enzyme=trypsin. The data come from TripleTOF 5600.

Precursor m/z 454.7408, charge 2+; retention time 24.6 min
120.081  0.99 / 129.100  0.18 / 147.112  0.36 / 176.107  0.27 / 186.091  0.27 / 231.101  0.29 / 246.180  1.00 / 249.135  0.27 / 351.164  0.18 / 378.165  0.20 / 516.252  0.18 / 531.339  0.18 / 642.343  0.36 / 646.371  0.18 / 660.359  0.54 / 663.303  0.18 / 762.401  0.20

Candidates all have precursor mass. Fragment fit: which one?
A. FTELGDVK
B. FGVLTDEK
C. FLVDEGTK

A: FTELGDVK.

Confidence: highly likely, 95%
Peak annotations: 246.180 is y2; 120.081 is imm F; 660.359 is y6; 147.112 is y1; 642.343 is y6-H2O; 378.165 is b3; 129.100 is y1-H2O; 663.303 is b6